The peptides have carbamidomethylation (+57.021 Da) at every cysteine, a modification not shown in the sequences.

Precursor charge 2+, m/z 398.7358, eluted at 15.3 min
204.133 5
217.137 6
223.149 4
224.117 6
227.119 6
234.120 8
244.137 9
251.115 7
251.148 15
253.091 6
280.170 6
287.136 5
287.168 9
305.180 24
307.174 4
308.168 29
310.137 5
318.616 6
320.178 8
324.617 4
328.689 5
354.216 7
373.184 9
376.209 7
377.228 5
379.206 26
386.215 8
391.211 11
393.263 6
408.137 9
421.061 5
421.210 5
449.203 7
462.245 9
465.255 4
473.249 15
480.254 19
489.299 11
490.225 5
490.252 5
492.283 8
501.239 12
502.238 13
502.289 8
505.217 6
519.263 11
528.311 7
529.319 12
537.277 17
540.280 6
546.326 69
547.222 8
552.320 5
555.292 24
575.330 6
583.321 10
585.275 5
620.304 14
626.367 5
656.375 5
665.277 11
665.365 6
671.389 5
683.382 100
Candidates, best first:
1) IHGLATGK: 98%
PTMs: none | Formula: C35H61N11O10 | Calculated monoisotopic mass: 795.4603 Da | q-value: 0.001 | Precursor neutral mass: 795.457 Da
Identified fragments: 683.382 is y_7, 546.326 is y_6, 308.168 is b_3, 379.206 is int. HGLA, 305.180 is y_3, 251.148 is b_2, 489.299 is y_5, 287.168 is y_3-H2O, 528.311 is y_6-H2O, 575.330 is b_6-H2O, 665.365 is y_7-H2O, 204.133 is y_2

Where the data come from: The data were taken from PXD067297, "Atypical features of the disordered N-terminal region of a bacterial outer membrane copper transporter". The sample analysed here came from Caulobacter vibrioides NA1000. Recorded for this sample: strain: NA1000; medium: PYE. Peptides were produced with trypsin as the protease. Measurements were performed with timsTOF Pro as the instrument.